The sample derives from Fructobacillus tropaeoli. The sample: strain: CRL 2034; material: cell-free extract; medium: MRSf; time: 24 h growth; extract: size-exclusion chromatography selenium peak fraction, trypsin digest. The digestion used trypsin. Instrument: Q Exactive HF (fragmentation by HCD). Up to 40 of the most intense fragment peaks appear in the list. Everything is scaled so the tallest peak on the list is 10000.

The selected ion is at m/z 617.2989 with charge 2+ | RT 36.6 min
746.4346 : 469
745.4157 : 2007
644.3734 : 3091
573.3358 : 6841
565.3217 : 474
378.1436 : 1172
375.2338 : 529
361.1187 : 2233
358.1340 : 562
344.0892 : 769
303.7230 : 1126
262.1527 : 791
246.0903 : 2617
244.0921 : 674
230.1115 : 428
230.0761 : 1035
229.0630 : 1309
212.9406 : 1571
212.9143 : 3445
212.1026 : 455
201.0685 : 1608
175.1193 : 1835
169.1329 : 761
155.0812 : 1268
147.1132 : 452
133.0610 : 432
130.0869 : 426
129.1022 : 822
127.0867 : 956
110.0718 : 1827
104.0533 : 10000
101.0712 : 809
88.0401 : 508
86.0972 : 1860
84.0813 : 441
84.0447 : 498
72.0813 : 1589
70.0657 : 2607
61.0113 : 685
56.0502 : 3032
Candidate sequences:
  MNDQTAPTLSR, 0.99
Modified residues: none
Chemical formula: C49H84N16O19S
Theoretical neutral mass: 1232.5819 Da
Mass error: +1.1 ppm
Bonds covered: 8 of 10
Observed mass: 1232.583 Da
Peaks accounted for:
immonium P 70.0657
immonium Q-NH3 84.0447
immonium L/I 86.0972
immonium D 88.0401
immonium Q 101.0712
immonium M 104.0533
y1 175.1193
int(QT-H2O) 212.1026
b2-NH3 229.0630
int(ND) 230.0761
int(QT) 230.1115
int(DQ) 244.0921
b2 246.0903
y2 262.1527
b3-NH3 344.0892
int(NDQ) 358.1340
b3 361.1187
y3 375.2338
y5 573.3358
y6 644.3734
y7 745.4157